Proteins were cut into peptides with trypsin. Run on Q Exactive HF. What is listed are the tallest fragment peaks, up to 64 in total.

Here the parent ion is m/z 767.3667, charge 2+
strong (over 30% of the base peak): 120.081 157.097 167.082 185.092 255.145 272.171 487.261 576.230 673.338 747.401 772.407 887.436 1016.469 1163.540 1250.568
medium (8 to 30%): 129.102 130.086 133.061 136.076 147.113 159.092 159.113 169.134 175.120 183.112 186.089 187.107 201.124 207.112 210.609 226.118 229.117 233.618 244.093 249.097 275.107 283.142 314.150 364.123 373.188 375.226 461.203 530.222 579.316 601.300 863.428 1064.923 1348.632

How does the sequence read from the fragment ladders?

The 2+ precursor at m/z 767.3667 corresponds to a neutral mass of 1532.719 Da.

With water plus a proton (19.018) as the starting point, the y ladder from the C-terminus reads:
y1 175.120: +156.102 = R
y2 272.171: +97.051 = P
y4 487.261: +215.090 = tentatively N + T, or Q + S, order unknown
y5 673.338: +186.077 = W
y6 772.407: +99.069 = V
y7 887.436: +115.029 = D
y8 1016.469: +129.033 = E
y9 1163.540: +147.071 = F
y10 1250.568: +87.028 = S
Difference between MH+ and the last y ion: 283.16 = an unread stretch

The steps fix {283.16}SFEDVW{215.090}PR, where a mass stands for residues that they leave open.

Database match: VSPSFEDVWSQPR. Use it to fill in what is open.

VSP accounts for the 283.16 gap (calc. 283.153).
SQ accounts for the 215.090 gap (calc. 215.091).
Total: 1532.726 Da calculated, 1532.719 Da from the precursor.

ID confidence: 99%
Annotated peaks: 175.120 is y1 | 272.171 is y2 | 487.261 is y4 | 673.338 is y5 | 772.407 is y6 | 887.436 is y7 | 1016.469 is y8 | 1163.540 is y9 | 1250.568 is y10 | 187.107 is b2 | 255.145 is y2-NH3 | 159.113 is a2 | 157.097 is int SP-CO | 167.082 is int SP-H2O | 185.092 is int SP | 226.118 is int QP | 373.188 is int VWS | 461.203 is int PSFE | 530.222 is int EDVW | 576.230 is int PSFED | 120.081 is immonium F | 159.092 is immonium W